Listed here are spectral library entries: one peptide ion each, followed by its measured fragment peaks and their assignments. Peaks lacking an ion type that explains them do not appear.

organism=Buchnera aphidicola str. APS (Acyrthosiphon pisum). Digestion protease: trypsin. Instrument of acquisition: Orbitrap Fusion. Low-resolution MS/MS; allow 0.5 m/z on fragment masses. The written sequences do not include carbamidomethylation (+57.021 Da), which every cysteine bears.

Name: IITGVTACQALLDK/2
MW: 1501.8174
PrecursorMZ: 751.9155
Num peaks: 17
129.08 664 y1-H2O
147.09 551 y1
199.17 999 a2
227.16 657 b2
262.19 847 y2
328.25 292 b3
367.28 287 b4-H2O
375.35 229 y3
488.30 247 y4
559.41 250 y5
788.44 243 a8
847.51 535 y7
918.60 290 y8
1019.56 758 y9
1020.68 380 y9 13C
1175.63 379 y11
1276.71 563 y12
Certainty: near certain, 99%

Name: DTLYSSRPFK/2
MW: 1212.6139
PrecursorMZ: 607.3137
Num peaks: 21
120.14 131 imm F
129.11 500 y1-H2O
136.07 999 imm Y
147.17 202 y1
189.11 240 a2
199.21 247 b2-H2O
217.14 384 b2
312.17 472 b3-H2O
330.14 144 b3
391.23 143 y3
442.79 156 y7(2+)
499.42 167 y8(2+)
598.66 150 precursor-H2O(2+)
617.44 99 y5-NH3
634.45 191 y5
704.46 133 y6-NH3
721.47 881 y6
722.48 372 y6 13C
884.56 841 y7
885.53 599 y7 13C
997.63 214 y8
Certainty: near certain, 99%

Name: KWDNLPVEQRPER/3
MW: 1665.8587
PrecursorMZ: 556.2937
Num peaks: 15
159.04 119 imm W
175.07 182 y1
298.18 75 b2-NH3
315.25 45 b2
329.18 42 b5(2+)
343.15 190 y5(2+)
401.23 93 y3
506.03 333 y8(2+)
562.43 88 y9(2+)
619.54 466 y10(2+)
657.36 55 b5
676.80 429 y11(2+)
761.37 86 y12-NH3(2+) or y12-H2O(2+)
770.12 999 y12(2+)
993.59 102 y8-NH3
Certainty: near certain, 99%

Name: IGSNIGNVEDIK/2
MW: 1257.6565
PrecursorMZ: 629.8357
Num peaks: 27
129.09 193 y1-H2O
147.09 231 y1
171.05 299 b2
241.18 56 b3-NH3
258.13 63 b3
260.23 335 y2
344.16 141 a4
354.22 110 b4-H2O
355.24 122 b4-NH3
357.16 80 y3-H2O
372.18 183 b4
373.22 57 b4 13C
375.19 185 y3
457.29 118 a5
468.33 64 b5-NH3
485.37 77 b5
504.33 148 y4
505.34 61 y4 13C
603.44 87 y5
621.00 78 precursor-H2O(2+)
717.45 117 y6
756.43 65 y7-H2O
774.41 999 y7
775.42 176 y7 13C
887.56 280 y8
1088.69 78 y10
1145.64 243 y11
Certainty: near certain, 99%